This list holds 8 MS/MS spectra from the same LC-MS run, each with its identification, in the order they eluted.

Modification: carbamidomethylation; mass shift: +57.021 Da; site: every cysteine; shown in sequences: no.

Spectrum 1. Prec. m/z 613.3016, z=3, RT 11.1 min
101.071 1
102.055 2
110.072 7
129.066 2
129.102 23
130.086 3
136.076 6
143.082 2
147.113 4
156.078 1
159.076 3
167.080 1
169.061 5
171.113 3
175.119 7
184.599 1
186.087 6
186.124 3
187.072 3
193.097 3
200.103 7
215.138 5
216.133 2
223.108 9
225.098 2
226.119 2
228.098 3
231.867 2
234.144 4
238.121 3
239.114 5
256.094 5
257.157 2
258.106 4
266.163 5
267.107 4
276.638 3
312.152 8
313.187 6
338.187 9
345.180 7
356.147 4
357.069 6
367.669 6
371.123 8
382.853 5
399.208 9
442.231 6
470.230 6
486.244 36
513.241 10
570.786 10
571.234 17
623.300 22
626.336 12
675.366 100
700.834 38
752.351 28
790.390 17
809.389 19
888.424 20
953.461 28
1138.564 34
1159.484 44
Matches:
1. ANSDAQLGKYDPSKESK, near certain, 99%
Intensity explained: 43%
Bonds covered: 8 of 16
Protein match: Fructose-bisphosphate aldolase (PPAR00522_LOCUS4779, A0A7S0USX9)
Assigned peaks:
- imm. Q, 101.07
- imm. E, 102.06
- y1-H2O, 129.10
- y1-NH3, 130.09
- imm. Y, 136.08
- y1, 147.11
- b2-NH3, 169.06
- b2, 186.09
- y2-H2O, 216.13
- y2, 234.14
- b3-NH3, 256.09
- int(AQL), 313.19
- y6(2+), 338.19
- y3-H2O, 345.18
- b4-NH3, 371.12
- int(PSKE), 442.23
- y11(2+), 626.34
- y6, 675.37
- y7, 790.39
- y8, 953.46
- y10, 1138.56

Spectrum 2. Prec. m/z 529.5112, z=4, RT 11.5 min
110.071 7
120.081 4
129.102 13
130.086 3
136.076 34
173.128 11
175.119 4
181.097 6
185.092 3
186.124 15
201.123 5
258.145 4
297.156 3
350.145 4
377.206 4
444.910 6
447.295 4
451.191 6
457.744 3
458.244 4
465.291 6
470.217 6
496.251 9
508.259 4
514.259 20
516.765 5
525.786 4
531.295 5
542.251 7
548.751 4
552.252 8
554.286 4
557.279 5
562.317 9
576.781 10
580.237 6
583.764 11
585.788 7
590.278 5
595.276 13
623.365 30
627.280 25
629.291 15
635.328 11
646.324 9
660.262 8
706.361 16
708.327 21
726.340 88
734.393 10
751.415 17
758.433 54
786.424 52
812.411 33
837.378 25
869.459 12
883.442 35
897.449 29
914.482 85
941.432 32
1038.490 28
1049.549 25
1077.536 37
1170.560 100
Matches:
1. YQGIRPAAGYPSQPDHTEK, very likely, 90%
Intensity explained: 56%
Bonds covered: 8 of 18
Protein match: Methionine synthase (PPAR00522_LOCUS3576, A0A7S0UST1)
Assigned peaks:
- imm. H, 110.07
- y1-H2O, 129.10
- y1-NH3, 130.09
- imm. Y, 136.08
- int(PS), 185.09
- y2-H2O, 258.15
- int(PAAG), 297.16
- int(PDH), 350.15
- y3, 377.21
- int(PDHT), 451.19
- b9(2+), 457.74
- y4-H2O, 496.25
- y4, 514.26
- int(PDHTE), 580.24
- y5, 629.29
- y6-H2O, 708.33
- y6, 726.34
- a7, 758.43
- b7, 786.42
- y7-NH3, 837.38
- b9-NH3, 897.45
- b9, 914.48
- y8, 941.43
- y9, 1038.49
- a10, 1049.55
- b10, 1077.54

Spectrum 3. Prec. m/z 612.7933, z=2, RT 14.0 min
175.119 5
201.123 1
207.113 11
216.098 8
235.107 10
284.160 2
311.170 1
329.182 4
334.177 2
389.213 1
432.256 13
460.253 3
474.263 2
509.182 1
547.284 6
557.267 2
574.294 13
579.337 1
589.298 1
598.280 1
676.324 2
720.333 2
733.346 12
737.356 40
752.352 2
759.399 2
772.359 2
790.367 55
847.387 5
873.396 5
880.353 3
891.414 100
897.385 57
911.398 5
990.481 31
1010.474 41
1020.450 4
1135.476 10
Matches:
1. SFVTGGEDGTVR, near certain, 99%
Intensity explained: 55%
Bonds covered: 8 of 11
Protein match: Eukaryotic translation initiation factor 3 subunit I (PPAR00522_LOCUS12993, A0A7S0V0Y0)
Assigned peaks:
- y1, 175.12
- int(VT), 201.12
- a2, 207.11
- b2, 235.11
- b3, 334.18
- y4, 432.26
- y5, 547.28
- y6, 676.32
- y7, 733.35
- y8-H2O, 772.36
- y8, 790.37
- y9-H2O, 873.40
- y9, 891.41
- y10, 990.48
Further peaks fit a co-eluting peptide: TNLCYNAVDR, charge 2, m/z 613.28; its peaks: b2 216.10, b3 329.18, y3 389.21, y4 460.25, y5 574.29, y6 737.36, y7 897.39, y8 1010.47

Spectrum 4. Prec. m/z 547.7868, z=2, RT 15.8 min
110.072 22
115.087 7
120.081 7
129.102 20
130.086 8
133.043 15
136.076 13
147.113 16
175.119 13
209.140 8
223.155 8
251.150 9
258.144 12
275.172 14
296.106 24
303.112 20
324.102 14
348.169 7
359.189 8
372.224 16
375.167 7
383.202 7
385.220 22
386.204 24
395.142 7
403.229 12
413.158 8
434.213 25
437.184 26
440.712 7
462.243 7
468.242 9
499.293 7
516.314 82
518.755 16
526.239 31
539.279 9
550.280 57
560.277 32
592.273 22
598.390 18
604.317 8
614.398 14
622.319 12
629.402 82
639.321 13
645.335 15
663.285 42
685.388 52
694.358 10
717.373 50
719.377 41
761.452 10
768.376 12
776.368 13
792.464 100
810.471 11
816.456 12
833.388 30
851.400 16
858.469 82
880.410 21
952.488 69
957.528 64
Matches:
1. AACYILQQK, near certain, 99%
Intensity explained: 38%
Bonds covered: 7 of 8
Protein match: PB1 domain-containing protein (PPAR00522_LOCUS13407, A0A7S0V5M7)
Assigned peaks:
- a2, 115.09
- y1-H2O, 129.10
- y1-NH3, 130.09
- imm. C(cam), 133.04
- imm. Y, 136.08
- y1, 147.11
- y2-NH3, 258.14
- y2, 275.17
- b3, 303.11
- y3-H2O, 385.22
- y3-NH3, 386.20
- y3, 403.23
- int(CYI), 437.18
- y7-NH3(2+), 468.24
- y4-NH3, 499.29
- y4, 516.31
- parent-NH3(2+), 539.28
- y5, 629.40
- y6, 792.46
- y7, 952.49

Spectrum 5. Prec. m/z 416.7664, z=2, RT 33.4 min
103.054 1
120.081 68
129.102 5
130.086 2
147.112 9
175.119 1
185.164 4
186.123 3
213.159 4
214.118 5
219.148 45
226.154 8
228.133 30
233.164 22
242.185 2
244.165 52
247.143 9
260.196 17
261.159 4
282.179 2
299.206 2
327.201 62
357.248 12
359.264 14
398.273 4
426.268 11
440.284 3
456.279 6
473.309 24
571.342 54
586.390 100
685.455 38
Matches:
1. FVINVLK, near certain, 99%
Intensity explained: 74%
Bonds covered: 6 of 6
Protein match: Enoyl reductase (ER) domain-containing protein (PPAR00522_LOCUS9525, A0A7S0UZI6)
Assigned peaks:
- imm. F, 120.08
- y1-H2O, 129.10
- y1-NH3, 130.09
- y1, 147.11
- int(VI-CO), 185.16
- int(NV-CO), 186.12
- int(VI), 213.16
- int(NV), 214.12
- a2, 219.15
- int(IN), 228.13
- y2-H2O, 242.19
- b2, 247.14
- y2, 260.20
- int(VIN), 327.20
- y3, 359.26
- int(VINV), 426.27
- int(INVL), 440.28
- y4-NH3, 456.28
- y4, 473.31
- y5, 586.39
- y6, 685.46

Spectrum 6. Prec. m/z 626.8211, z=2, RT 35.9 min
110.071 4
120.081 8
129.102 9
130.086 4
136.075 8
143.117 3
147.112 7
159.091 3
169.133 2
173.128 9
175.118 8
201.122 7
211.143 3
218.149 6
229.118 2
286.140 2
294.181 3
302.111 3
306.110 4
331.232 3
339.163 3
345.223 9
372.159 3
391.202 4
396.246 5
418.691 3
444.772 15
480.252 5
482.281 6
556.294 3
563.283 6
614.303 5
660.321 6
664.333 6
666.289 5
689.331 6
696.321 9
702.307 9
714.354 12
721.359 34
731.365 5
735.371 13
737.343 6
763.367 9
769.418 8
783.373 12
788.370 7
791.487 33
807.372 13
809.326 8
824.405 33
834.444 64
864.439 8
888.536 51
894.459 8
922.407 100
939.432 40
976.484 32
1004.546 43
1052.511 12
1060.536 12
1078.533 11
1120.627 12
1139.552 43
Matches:
1. TM(ox)GIIGFGDIGR, near certain, 99%
Intensity explained: 21%
Bonds covered: 7 of 11
Protein match: D-isomer specific 2-hydroxyacid dehydrogenase NAD-binding domain-containing protein (PPAR00522_LOCUS17752, A0A7S0YLA2)
Assigned peaks:
- imm. F, 120.08
- y1, 175.12
- int(GDI), 286.14
- b3, 306.11
- y3, 345.22
- y6, 664.33
- y7, 721.36
- y8, 834.44
- y10, 1004.55

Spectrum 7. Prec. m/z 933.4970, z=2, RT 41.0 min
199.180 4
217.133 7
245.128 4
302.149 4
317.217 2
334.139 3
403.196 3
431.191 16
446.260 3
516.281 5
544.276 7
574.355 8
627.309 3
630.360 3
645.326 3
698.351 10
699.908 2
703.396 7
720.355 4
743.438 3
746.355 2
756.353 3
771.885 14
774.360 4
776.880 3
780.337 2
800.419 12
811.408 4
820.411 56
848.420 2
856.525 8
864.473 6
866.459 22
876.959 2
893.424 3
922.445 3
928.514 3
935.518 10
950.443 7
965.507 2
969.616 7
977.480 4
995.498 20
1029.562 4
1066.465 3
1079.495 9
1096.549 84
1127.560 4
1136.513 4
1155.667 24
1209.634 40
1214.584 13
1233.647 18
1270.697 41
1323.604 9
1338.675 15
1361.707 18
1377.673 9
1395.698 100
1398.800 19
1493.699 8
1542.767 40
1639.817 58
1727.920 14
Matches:
1. IIPFGEITEYEKEGLK, near certain, 99%
Intensity explained: 64%
Bonds covered: 13 of 15
Protein match: Malate dehydrogenase (PPAR00522_LOCUS17819, A0A6U0Y689)
Assigned peaks:
- a2, 199.18
- int(PF-CO), 217.13
- int(PF), 245.13
- int(PFG), 302.15
- y3, 317.22
- int(FGE), 334.14
- int(PFGE), 431.19
- y4, 446.26
- int(PFGEI), 544.28
- y5, 574.36
- int(PFGEIT), 645.33
- y12(2+), 698.35
- y6, 703.40
- y13(2+), 771.89
- y14-H2O(2+), 811.41
- y14(2+), 820.41
- y7, 866.46
- y15(2+), 876.96
- y8, 995.50
- y9, 1096.55
- y10, 1209.63
- y11, 1338.68
- y12, 1395.70
- y13, 1542.77
- y14, 1639.82
Further peaks fit a co-eluting peptide: AVQQSTGTVAMGPVIQGFTKPVNDLSR, charge 3, m/z 934.49; its peaks: y7 800.42, y8 928.51, y9 1029.56, y11 1233.65, y12 1361.71

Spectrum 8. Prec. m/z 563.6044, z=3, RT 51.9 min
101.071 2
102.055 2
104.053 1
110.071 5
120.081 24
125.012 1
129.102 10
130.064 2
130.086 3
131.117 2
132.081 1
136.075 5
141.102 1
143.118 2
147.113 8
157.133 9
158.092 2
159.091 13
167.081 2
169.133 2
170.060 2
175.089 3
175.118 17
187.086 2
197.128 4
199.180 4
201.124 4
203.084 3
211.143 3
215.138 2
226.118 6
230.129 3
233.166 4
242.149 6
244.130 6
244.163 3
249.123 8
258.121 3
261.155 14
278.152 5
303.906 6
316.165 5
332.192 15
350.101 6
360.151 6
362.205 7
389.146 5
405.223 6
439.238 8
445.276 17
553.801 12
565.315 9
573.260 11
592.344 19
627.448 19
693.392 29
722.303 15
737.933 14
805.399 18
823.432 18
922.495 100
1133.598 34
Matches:
1. IAWSDM(ox)FETFLANK, near certain, 99%
Intensity explained: 35%
Bonds covered: 7 of 13
Protein match: 2-oxoglutarate dehydrogenase, mitochondrial (PPAR00522_LOCUS21743, A0A7S0YTI5)
Assigned peaks:
- imm. E, 102.06
- imm. M, 104.05
- imm. F, 120.08
- y1-H2O, 129.10
- y1-NH3, 130.09
- y1, 147.11
- a2, 157.13
- imm. W, 159.09
- y2-NH3, 244.13
- y2, 261.16
- y3, 332.19
- int(SDM(ox)), 350.10
- int(TFL), 362.21
- int(WSD), 389.15
- y4, 445.28
- b5, 573.26
- y5, 592.34
- y6, 693.39

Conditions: Sample source (organism): Polytomella sp. SAG 198.80. Recorded for this sample: strain: SAG 198.80; material: cells; medium: HBP medium with butyrate (1 gC/L); time: exponential growth phase. enzyme=trypsin. Spectra were acquired on Q Exactive HF.